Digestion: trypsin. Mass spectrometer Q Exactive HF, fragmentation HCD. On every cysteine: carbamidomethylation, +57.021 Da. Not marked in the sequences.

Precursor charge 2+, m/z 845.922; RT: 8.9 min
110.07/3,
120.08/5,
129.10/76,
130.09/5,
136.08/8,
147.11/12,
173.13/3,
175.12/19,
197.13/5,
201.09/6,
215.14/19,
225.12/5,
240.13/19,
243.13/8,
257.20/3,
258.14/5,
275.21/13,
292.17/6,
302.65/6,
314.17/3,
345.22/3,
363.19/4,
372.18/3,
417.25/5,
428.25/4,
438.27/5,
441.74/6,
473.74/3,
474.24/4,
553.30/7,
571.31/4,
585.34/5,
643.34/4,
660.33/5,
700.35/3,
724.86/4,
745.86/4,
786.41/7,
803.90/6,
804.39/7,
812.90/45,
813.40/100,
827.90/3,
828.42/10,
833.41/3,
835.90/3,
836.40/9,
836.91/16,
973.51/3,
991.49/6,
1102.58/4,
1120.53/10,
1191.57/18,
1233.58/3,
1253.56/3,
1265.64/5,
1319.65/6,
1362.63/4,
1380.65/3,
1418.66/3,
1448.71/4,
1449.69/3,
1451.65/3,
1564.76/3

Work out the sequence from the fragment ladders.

The precursor's neutral mass is 1689.829 Da, given m/z 845.922 and charge 2+.

The y ladder begins at 19.018 (water plus a proton) and is read from the C-terminus:
y1 147.11: +128.09 = K
y2 275.21: +128.10 = K
y3 438.27: +163.06 = Y
y4 585.34: +147.07 = F
y6 828.42: +243.08 = tentatively D + Q, or E + N, order unknown
y7 991.49: +163.07 = Y
y8 1120.53: +129.04 = E
y9 1191.57: +71.04 = A
y10 1319.65: +128.08 = K
Mass difference, last y ion to MH+: 371.19 = an open gap

Series: b; read from: N-terminus; start: a proton (1.007):
b2 243.13: +242.12 = tentatively E + L/I, or K + N, order unknown
b3 372.18: +129.05 = E
b5 571.31: +199.13 = tentatively A + K, order unknown
b6 700.35: +129.04 = E
b? 1253.56: +553.21 = an open gap
Mass difference, last b ion to MH+ minus H2O: 419.27 = an open gap

Combined: (242.12 Da)EKAEY(243.08 Da)FYKK. These steps give only the mass of each gap.

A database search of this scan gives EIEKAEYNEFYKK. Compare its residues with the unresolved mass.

Gap 242.12 -> EI (242.127)
Gap 243.08 -> NE (243.086)
The peptide's calculated mass is 1689.825 Da.

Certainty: 0.99
Marked peaks: 147.11 [y(1) +K]; 275.21 [y(2) +K]; 438.27 [y(3) +Y]; 585.34 [y(4) +F]; 828.42 [y(6) +NE]; 991.49 [y(7) +Y]; 1120.53 [y(8) +E]; 1191.57 [y(9) +A]; 1319.65 [y(10) +K]; 660.33 [y(10)^2+]; 1448.71 [y(11) +E]; 724.86 [y(11)^2+]; 243.13 [b(2) +EI]; 372.18 [b(3) +E]; 571.31 [b(5) +KA]; 700.35 [b(6) +E]; 1253.56 [b(10)]; 129.10 [y(1)-18]; 130.09 [y(1)-17]; 257.20 [y(2)-18]; 225.12 [b(2)-18]; 553.30 [b(5)-18]; 215.14 [a(2)]; 836.91 [p-18^2+]; 120.08 [Imm-F]; 136.08 [Imm-Y]